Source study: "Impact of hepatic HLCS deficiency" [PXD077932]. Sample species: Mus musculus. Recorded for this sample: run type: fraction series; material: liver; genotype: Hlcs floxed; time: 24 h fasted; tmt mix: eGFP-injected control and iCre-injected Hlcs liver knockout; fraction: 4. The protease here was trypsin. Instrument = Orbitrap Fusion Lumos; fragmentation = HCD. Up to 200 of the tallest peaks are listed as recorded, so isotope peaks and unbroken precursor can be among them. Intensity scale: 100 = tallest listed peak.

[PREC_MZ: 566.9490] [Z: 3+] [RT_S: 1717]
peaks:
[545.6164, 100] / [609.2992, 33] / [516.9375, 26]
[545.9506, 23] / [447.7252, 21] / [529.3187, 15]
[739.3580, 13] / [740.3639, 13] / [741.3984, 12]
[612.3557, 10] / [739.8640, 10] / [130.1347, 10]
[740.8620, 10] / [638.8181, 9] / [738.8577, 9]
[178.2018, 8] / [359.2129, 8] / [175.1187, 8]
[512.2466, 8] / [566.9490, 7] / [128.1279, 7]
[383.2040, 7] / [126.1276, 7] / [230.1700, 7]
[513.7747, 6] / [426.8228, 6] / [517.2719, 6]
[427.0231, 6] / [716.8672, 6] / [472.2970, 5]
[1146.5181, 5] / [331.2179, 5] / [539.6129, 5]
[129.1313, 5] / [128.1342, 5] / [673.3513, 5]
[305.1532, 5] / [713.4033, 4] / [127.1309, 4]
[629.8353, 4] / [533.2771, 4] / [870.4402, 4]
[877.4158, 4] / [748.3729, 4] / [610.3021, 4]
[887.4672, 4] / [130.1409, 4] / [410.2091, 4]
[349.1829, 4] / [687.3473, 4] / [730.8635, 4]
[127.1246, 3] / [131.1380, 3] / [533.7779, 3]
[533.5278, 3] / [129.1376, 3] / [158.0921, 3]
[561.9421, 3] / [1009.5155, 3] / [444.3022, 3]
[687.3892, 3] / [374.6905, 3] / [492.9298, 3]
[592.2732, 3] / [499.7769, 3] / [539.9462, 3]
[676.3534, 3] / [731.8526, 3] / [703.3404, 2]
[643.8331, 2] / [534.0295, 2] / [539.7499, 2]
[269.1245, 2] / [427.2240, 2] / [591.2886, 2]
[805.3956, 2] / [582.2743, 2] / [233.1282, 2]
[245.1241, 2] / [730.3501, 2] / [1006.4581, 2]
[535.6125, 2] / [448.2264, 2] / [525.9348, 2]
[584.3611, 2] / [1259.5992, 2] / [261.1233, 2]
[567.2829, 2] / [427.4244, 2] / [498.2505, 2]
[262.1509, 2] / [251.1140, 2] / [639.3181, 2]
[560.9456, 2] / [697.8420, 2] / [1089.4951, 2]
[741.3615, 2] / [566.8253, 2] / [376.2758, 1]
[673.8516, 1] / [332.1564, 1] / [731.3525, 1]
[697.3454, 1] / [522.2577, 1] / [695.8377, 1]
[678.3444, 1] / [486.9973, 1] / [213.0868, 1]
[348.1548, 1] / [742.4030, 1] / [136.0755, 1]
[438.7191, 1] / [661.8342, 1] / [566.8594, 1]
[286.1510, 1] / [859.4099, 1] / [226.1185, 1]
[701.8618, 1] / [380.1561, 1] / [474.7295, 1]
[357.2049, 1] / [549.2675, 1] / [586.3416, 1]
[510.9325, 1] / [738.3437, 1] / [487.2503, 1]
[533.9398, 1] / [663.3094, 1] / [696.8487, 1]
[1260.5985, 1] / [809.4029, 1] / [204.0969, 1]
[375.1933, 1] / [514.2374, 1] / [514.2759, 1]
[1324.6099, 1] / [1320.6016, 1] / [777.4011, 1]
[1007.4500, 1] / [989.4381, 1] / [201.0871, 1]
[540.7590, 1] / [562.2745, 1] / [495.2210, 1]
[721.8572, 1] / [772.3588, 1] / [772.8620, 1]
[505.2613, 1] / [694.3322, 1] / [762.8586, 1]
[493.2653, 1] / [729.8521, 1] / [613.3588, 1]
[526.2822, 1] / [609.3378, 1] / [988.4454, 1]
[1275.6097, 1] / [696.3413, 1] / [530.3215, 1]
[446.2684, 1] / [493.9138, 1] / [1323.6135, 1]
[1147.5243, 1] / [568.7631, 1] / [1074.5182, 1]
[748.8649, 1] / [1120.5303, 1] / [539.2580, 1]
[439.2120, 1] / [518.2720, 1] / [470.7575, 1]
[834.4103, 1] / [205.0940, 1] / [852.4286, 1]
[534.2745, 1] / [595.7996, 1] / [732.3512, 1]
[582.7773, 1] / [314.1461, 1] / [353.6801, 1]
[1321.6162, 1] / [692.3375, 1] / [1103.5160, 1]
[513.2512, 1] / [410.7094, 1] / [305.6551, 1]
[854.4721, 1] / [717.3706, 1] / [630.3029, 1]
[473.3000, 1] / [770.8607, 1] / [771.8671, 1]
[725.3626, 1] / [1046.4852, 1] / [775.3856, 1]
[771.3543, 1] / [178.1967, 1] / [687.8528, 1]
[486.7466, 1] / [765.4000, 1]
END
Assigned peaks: 175.1187 [y1+]; 262.1509 [y2+]; 349.1829 [y3+]; 512.2466 [y4+]; 609.2992 [y5+]; 305.1532 [y5++]; 765.4000 [y6+]; 383.2040 [y6++]; 447.7252 [y7++]; 359.2129 [b1+]; 472.2970 [b2+]; 529.3187 [b3+]; 676.3534 [b4+]; 805.3956 [b5+]; 762.8586 [b11++]; 158.0921 [y1-NH3+]; 245.1241 [y2-NH3+]; 332.1564 [y3-NH3+]; 495.2210 [y4-NH3+]; 591.2886 [y5-H2O+]; 592.2732 [y5-NH3+]; 748.3729 [y6-NH3+]; 374.6905 [y6-NH3++]; 877.4158 [y7-NH3+]; 438.7191 [y7-H2O++]; 439.2120 [y7-NH3++]; 1006.4581 [y8-NH3+]; 612.3557 [b4-CH4SO+]; 741.3984 [b5-CH4SO+]; 870.4402 [b6-CH4SO+]; 331.2179 [a1+]; 444.3022 [a2+]; 777.4011 [a5+]; 545.6164 [precursor-CH4SO+++]; 560.9456 [precursor-H2O+++]; 566.9490 [precursor+++]; 348.1548 [int. PYS]; 136.0755 [imm(Y)]; 230.1700 [cleaved tag]; 126.1276 [reporter ion]; 127.1246 [reporter ion]; 127.1309 [reporter ion]; 128.1279 [reporter ion]; 128.1342 [reporter ion]; 129.1313 [reporter ion]; 129.1376 [reporter ion]; 130.1347 [reporter ion]; 130.1409 [reporter ion]; 131.1380 [reporter ion]; 305.6551 [y5++ isotope]; 375.1933 [y6-NH3++ isotope]; 448.2264 [y7++ isotope]; 473.3000 [b2+ isotope]; 513.2512 [y4+ isotope]; 530.3215 [b3+ isotope]; 545.9506 [precursor-CH4SO+++ isotope]; 567.2829 [precursor+++ isotope]; 610.3021 [y5+ isotope]; 613.3588 [b4-CH4SO+ isotope]; 742.4030 [b5-CH4SO+ isotope]
Assignment: [TMT6plex]-ELGM[Oxidation]EERPYSSR, secure
PTMs: a TMT 6/10/11-plex tag on the N-terminus and oxidation on M4; Chemical formula: C68[13C]4H116N19[15N]O25S; Precursor mass error: +0.4 ppm; Share of listed intensity explained: 55%; Bond coverage: 11 of 11; Protein match: ADP-ribosylhydrolase ARH3 (Adprs, Q8CG72); Protein's organism: Mus musculus